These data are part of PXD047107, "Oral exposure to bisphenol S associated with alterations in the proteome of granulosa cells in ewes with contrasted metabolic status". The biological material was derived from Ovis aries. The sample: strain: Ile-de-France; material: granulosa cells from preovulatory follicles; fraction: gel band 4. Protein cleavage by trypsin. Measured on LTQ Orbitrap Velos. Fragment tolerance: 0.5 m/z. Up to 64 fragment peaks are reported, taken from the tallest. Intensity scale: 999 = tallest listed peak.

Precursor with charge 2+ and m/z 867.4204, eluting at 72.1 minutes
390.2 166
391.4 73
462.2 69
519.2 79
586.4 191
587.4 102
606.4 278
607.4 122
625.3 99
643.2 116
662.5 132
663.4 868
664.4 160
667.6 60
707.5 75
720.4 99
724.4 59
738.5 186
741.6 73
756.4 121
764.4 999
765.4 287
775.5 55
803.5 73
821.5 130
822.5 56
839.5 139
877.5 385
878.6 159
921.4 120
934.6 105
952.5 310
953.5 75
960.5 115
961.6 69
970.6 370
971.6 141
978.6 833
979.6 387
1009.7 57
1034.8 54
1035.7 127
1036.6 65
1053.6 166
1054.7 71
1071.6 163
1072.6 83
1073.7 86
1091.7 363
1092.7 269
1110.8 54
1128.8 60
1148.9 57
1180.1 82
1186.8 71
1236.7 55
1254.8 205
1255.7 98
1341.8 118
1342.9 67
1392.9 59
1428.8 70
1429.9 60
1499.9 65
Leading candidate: YAASSYLTLTGSEWK[+57.0215]
Assignment confidence: 60%
Other contenders: YAASSYLTLTGSE[+57.0215]WK [15%]; other [25%]
Too few site-determining ions to place the modification firmly.
Interpreted peaks for the first candidate:
390.2 166 y2
391.4 73 none
462.2 69 b5-H2O
519.2 79 y3
586.4 191 none
587.4 102 none
606.4 278 y4
607.4 122 y4 isotope
625.3 99 b6-H2O
643.2 116 b6
662.5 132 y11-H2O++
663.4 868 y5
664.4 160 y5 isotope
667.6 60 none
707.5 75 none
720.4 99 none
724.4 59 none
738.5 186 b7-H2O
741.6 73 y13-H2O++
756.4 121 b7
764.4 999 y6
765.4 287 y6 isotope
775.5 55 none
803.5 73 none
821.5 130 none
822.5 56 none
839.5 139 b8-H2O
877.5 385 y7
878.6 159 y7 isotope
921.4 120 none
934.6 105 none
952.5 310 b9-H2O
953.5 75 b9-H2O isotope
960.5 115 y8-H2O
961.6 69 y8-H2O isotope
970.6 370 b9
971.6 141 b9 isotope
978.6 833 y8
979.6 387 y8 isotope
1009.7 57 none
1034.8 54 none
1035.7 127 none
1036.6 65 none
1053.6 166 b10-H2O
1054.7 71 b10-H2O isotope
1071.6 163 b10
1072.6 83 b10 isotope
1073.7 86 y9-H2O
1091.7 363 y9
1092.7 269 y9 isotope
1110.8 54 none
1128.8 60 b11
1148.9 57 none
1180.1 82 none
1186.8 71 none
1236.7 55 y10-H2O
1254.8 205 y10
1255.7 98 y10 isotope
1341.8 118 y11
1342.9 67 y11 isotope
1392.9 59 none
1428.8 70 y12
1429.9 60 y12 isotope
1499.9 65 y13